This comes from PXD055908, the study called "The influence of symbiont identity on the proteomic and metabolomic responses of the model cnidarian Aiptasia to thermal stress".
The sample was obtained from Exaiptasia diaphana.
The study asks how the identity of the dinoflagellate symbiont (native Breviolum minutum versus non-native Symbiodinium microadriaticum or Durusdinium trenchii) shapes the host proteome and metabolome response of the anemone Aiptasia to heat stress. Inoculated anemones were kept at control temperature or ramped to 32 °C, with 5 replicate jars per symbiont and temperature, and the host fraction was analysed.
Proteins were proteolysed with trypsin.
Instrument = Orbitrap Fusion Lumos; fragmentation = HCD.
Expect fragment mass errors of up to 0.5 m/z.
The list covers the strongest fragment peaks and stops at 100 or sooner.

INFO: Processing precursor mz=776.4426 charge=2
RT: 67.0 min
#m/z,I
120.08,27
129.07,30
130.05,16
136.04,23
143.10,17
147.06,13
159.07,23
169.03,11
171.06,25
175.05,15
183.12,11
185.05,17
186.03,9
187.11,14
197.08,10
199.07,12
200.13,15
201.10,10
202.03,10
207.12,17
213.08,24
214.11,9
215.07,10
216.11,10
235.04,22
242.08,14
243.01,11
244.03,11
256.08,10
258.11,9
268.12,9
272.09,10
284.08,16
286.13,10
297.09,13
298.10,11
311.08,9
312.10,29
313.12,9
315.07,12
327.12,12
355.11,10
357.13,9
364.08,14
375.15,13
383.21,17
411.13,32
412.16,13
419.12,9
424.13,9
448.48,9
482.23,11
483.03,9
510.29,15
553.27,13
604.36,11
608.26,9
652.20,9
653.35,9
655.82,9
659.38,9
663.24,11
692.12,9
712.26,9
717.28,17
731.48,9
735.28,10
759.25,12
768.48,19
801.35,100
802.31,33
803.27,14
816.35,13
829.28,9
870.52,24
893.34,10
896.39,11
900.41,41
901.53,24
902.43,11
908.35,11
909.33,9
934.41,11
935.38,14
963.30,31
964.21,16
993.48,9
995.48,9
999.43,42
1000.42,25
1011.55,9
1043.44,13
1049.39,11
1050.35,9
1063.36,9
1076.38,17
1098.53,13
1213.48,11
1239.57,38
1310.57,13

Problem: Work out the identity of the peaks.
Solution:
mz,ion
175.05,y1 +R
375.15,y3 +TV
801.35,y7
900.41,y8 +V
999.43,y9 +V
1098.53,y10 +V
1213.48,y11 +D
1310.57,y12 +P
171.06,b2 +VA
242.08,b3 +A
553.27,b6 +PDV
652.20,b7 +V
256.08,y2-H2O
357.13,y3-H2O
143.10,a2
311.08,a4
802.31,y7 M+1
901.53,y8 M+1
1000.42,y9 M+1

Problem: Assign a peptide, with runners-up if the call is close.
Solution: {"VAAPDVVVPTIDTVR": "very strong, 99%"}

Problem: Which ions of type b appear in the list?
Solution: b2, b3, b6 and b7.